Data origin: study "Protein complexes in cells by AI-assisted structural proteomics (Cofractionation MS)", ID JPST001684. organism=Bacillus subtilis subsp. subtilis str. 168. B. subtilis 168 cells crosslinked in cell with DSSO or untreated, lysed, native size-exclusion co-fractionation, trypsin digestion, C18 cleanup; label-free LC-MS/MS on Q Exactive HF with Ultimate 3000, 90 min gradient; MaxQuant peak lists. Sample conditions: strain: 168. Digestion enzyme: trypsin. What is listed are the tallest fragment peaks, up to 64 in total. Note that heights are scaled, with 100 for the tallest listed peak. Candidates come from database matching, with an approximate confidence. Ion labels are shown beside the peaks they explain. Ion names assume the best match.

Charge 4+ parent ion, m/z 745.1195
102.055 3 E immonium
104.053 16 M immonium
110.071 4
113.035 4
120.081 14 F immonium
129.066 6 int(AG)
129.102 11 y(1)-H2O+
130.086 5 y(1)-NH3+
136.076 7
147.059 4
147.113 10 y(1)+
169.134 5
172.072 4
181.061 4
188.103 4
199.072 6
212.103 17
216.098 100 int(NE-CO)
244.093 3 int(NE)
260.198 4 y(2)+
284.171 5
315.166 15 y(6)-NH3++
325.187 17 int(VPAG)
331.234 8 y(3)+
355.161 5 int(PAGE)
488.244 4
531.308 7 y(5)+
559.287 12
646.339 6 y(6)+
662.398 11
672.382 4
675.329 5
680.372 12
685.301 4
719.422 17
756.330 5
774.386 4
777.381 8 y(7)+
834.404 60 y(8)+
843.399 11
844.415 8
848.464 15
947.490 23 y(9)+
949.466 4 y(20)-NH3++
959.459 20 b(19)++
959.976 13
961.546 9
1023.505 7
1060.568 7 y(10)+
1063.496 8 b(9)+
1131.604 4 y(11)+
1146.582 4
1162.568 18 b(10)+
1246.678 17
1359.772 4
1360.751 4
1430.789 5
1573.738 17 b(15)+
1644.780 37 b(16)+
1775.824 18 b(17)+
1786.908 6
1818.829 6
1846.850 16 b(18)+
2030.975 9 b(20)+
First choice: KRGEFMNEAVPAGEGAMAAILGMDAEALK
Est. probability: 99%
Modifications: none | Monoisotopic mass: 2976.4507 Da | Intensity explained: 66% | Cleavages seen: 15 of 28 | Species: Bacillus subtilis